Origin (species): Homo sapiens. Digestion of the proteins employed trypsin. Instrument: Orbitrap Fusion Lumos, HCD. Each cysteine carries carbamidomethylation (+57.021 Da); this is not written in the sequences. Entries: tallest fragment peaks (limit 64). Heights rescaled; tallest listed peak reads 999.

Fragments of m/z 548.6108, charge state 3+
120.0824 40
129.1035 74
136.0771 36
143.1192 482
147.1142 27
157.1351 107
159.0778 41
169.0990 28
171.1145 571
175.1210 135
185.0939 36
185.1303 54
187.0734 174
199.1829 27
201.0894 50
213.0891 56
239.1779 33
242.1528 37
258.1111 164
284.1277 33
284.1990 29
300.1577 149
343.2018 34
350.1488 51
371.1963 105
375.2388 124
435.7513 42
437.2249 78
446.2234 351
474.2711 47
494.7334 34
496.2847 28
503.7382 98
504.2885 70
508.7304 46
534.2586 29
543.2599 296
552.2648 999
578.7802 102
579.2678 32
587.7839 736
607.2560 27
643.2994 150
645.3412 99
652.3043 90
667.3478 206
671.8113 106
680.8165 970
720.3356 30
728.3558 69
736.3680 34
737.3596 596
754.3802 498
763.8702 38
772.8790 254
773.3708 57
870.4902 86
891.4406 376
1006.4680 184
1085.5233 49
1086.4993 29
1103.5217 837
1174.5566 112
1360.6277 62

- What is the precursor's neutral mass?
  1642.811 Da = 3 × (m/z − 1.00728).

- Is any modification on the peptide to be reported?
  No, none.

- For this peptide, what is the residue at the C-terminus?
  The residue is arginine (R).

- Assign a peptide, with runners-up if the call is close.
  VALGEAPDHSYESLR
Probability correct: 99%

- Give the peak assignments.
  552.26 → y9 2+
680.82 → y12 2+
1103.52 → y9
587.78 → y10 2+
737.36 → y13 2+
171.11 → b2
754.38 → y6
143.12 → a2
891.44 → y7
446.22 → y7 2+
543.26 → y9-H2O 2+
772.88 → y14 2+
667.35 → y5
1006.47 → y8
187.07 → internal GE
258.11 → internal GEA
643.30 → y11-H2O 2+
300.16 → internal LGE
175.12 → y1
375.24 → y3
1174.56 → y10
157.14 → internal AL-CO
671.81 → y12-H2O 2+
371.20 → internal ALGE
578.78 → y10-H2O 2+
503.74 → y8 2+
652.30 → y11 2+
728.36 → y13-H2O 2+
1360.63 → y12
213.09 → internal PD
185.13 → internal AL
350.15 → internal PDH
201.09 → internal EA
159.08 → internal GE-CO
763.87 → y14-H2O 2+
242.15 → internal ALG
136.08 → immonium Y
185.09 → internal PD-CO
736.37 → y6-H2O
494.73 → y8-H2O 2+
284.13 → internal APD
579.27 → y10-NH3 2+
1086.50 → y9-NH3
284.20 → b3
169.10 → internal AP

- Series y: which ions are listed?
  y1, y3, y5, y6, y7, y8, y9, y10, y11, y12, y13 and y14.

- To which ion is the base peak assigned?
  m/z 552.2648 represents y9 2+, namely the last 9 residues (PDHSYESLR), charge 2+.

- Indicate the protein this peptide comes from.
  Delta(3,5)-Delta(2,4)-dienoyl-CoA isomerase, mitochondrial (ECH1, Q13011), residues 45 to 59.